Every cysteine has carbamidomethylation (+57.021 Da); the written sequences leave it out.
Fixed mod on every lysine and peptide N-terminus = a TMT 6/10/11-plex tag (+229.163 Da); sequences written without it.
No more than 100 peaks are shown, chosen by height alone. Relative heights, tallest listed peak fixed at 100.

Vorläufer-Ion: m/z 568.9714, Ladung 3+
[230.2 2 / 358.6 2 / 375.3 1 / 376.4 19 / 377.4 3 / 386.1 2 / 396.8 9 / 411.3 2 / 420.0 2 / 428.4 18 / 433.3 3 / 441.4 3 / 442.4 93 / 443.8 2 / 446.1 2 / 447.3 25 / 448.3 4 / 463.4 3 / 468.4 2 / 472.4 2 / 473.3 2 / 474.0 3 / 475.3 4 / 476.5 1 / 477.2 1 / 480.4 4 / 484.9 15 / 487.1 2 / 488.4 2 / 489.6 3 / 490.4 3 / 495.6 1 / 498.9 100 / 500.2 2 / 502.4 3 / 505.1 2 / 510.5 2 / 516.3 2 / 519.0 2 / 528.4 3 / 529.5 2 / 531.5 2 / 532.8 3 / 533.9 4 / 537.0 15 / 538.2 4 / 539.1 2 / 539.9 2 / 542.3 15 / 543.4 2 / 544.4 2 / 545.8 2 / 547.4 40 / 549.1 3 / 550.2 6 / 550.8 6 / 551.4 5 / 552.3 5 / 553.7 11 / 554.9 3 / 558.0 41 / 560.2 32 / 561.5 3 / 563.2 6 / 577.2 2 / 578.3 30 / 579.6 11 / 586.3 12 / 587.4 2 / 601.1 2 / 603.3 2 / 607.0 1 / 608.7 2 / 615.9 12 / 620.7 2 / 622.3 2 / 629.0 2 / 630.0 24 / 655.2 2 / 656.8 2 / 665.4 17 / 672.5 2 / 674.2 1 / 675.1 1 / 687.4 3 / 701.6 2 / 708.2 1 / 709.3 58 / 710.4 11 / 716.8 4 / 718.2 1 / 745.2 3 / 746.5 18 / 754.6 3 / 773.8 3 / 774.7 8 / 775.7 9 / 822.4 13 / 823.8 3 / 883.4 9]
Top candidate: GLGECHLMMAK
Match confidence: very strong, 99%
Mods: only the fixed ones
Theoretical neutral mass: 1703.8927 Da
Precursor mass error: -0.2 ppm
Intensity explained: 57%
Cleavages seen: 7 of 10
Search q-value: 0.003
Protein match: Superkiller complex protein 3 (SKIC3, Q6PGP7)
Residues: 671-681
Taxon: Homo sapiens
Residues the ladder does not order: G1-E4
Identified fragments: 376.4 (y1+), 447.3 (y2+), 578.3 (y3+), 709.3 (y4+), 822.4 (y5+), 480.4 (y6++), 586.3 (b4+), 746.5 (b5+), 883.4 (b6+), 442.4 (b6++), 498.9 (b7++), 630.0 (b9++), 665.4 (b10++), 615.9 (y8-H2O++), 560.2 (y7++ or y3-H2O+), 377.4 (y1+ isotope), 448.3 (y2+ isotope), 587.4 (b4+ isotope), 710.4 (y4+ isotope)

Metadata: Species sampled: Homo sapiens. Conditions of this sample: run type: fraction series; material: hiPSC-derived pancreatic endocrine cells and adult pancreatic islets (mixed in TMT pool); extract: basic pH reversed-phase peptide fraction. The digest was prepared with trypsin. Fragment spectra were generated by CID and measured on Orbitrap Fusion. The fragment scans are low resolution (about ±0.5 m/z).